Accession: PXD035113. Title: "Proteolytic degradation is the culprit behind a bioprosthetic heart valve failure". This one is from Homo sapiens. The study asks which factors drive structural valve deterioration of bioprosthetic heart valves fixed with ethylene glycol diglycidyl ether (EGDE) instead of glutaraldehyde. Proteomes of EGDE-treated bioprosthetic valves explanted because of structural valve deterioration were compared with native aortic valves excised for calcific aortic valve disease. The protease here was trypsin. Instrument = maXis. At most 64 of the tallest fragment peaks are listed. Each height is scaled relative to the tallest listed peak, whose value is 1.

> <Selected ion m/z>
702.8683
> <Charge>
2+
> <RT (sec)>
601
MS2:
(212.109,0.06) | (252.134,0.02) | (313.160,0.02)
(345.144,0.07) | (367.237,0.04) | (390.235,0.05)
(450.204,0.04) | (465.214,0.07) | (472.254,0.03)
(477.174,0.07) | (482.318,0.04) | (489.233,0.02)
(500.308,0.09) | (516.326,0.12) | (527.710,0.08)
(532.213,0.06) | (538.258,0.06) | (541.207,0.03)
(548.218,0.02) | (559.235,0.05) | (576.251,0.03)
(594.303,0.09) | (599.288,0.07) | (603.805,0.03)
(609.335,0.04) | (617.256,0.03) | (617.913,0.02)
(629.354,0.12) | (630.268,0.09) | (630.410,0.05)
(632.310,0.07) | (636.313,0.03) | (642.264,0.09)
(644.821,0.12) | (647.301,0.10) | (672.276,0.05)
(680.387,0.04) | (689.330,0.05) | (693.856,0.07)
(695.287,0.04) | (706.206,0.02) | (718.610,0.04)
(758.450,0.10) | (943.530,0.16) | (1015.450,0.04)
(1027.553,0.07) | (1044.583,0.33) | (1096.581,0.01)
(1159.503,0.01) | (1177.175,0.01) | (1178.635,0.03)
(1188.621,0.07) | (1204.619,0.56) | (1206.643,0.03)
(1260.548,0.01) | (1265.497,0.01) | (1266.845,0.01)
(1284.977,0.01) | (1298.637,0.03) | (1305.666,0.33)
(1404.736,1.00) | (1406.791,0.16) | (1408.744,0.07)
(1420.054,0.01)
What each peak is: 516.326 -> y4, 758.450 -> y6 +EL, 943.530 -> y8 +NA, 1044.583 -> y9 +T, 1204.619 -> y10 +C[+57.0215], 1305.666 -> y11 +T, 576.251 -> b5, 1027.553 -> y9-NH3, 594.303 -> y10-NH3^2+, 644.821 -> y11-NH3^2+, 693.856 -> precursor-H2O^2+, 1404.736 -> precursor, 477.174 -> internal TC[+57.0215]TN
Top candidate: VTC[+57.0215]TNAELVK[+57.0215]GR
ID confidence: 0.70
Observed mass: 1403.722 Da